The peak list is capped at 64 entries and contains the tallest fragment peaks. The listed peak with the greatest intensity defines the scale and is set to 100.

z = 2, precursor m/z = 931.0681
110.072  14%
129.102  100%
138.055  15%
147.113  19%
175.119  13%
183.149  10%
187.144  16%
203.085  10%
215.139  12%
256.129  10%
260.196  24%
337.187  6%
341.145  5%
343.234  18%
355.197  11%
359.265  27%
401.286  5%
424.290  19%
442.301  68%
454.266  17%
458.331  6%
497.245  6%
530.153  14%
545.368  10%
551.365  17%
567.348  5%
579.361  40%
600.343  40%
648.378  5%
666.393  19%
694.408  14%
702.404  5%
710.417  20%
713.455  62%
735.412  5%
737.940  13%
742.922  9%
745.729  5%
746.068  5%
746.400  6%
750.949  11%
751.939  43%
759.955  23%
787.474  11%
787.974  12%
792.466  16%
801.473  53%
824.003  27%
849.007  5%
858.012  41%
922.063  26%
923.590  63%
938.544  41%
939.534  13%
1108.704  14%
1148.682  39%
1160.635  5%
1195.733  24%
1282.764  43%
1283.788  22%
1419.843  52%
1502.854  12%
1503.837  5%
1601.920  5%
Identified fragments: 147.113: y1, 260.196: y2, 359.265: y3, 458.331: y4, 545.368: y5, 713.455: y7, 923.590: y9, 1108.704: y11, 1195.733: y12, 1282.764: y13, 1419.843: y14, 710.417: y14^2+, 759.955: y15^2+, 824.003: y16^2+, 215.139: b2, 343.234: b3, 442.301: b4, 579.361: b5, 666.393: b6, 938.544: b9, 1148.682: b11, 702.404: b14^2+, 1502.854: b15, 751.939: b15^2+, 1601.920: b16, 801.473: b16^2+, 858.012: b17^2+, 129.102: y1-H2O, 750.949: y15-H2O^2+, 424.290: b4-H2O, 648.378: b6-H2O, 735.412: b7-H2O, 742.922: b15-H2O^2+, 792.466: b16-H2O^2+, 849.007: b17-H2O^2+, 187.144: a2, 551.365: a5, 922.063: parent-H2O^2+, 256.129: internal PAS, 355.197: internal PASV, 454.266: internal PASVV, 567.348: internal PASVVL, 110.072: imm H
Call: TLKVHSSGKPIPASVVLK (confidence 0.99)
Molecular formula: C85H149N23O23
Protein match: A-kinase anchor protein 4 (AKAP4, Q5JQC9)
Residues the ladder does not order: T1-L2, G8-K9, P10-I11, P12-A13

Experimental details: Sampled organism(s): Homo sapiens. Conditions of this sample: material: ejaculated spermatozoa. Protein cleavage by trypsin. Acquired with HCD fragmentation.